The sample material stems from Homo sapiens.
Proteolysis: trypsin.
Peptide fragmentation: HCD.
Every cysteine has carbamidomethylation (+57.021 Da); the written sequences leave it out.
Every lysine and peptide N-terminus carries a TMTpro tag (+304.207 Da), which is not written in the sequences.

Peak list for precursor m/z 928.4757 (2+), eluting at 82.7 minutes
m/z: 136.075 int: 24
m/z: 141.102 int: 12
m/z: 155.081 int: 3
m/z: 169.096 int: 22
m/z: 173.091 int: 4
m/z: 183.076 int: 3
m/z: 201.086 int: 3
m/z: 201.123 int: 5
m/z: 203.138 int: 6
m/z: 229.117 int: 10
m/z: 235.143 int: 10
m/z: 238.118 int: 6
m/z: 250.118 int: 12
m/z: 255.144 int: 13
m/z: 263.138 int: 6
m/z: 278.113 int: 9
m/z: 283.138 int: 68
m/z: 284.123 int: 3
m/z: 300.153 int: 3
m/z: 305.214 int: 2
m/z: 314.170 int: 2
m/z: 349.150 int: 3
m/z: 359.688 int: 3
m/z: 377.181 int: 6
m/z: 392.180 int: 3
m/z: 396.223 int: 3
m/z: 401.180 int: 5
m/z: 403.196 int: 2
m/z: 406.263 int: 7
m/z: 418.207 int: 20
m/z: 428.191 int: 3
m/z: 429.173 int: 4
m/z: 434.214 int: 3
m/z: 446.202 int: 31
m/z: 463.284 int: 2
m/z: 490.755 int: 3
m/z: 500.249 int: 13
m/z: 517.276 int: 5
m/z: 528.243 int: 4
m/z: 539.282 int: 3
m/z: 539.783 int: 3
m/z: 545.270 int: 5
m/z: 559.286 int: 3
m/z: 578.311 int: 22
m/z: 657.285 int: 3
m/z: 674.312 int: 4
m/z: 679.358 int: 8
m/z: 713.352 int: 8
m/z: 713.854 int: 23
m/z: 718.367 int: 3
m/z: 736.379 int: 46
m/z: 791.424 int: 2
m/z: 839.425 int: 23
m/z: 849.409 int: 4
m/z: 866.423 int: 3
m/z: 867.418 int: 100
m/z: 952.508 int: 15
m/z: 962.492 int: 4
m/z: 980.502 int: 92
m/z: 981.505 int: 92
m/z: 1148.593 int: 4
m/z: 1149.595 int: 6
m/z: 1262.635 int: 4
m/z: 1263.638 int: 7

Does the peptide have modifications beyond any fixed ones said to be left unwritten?
No reportable modification.

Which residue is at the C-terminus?
Leucine or isoleucine, symbol L/I.

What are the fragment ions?
203.138 y2
406.263 b1
463.284 b2
578.311 b3
679.358 b4
736.379 b5
867.418 b6
980.502 b7
1148.593 b9
1262.635 b10
314.170 y3-H2O
718.367 b5-H2O
849.409 b6-H2O
962.492 b7-H2O
839.425 a6
952.508 a7
283.138 int PAN
300.153 int VEA
349.150 int ANY
377.181 int NYV
392.180 int YVE
396.223 int LPAN
446.202 int PANY
545.270 int PANYV
674.312 int PANYVE
136.075 Y immonium
305.214 tag ion
981.505 b7 13C

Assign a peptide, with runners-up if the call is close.
TGDTGMLPANYVEAI - 99%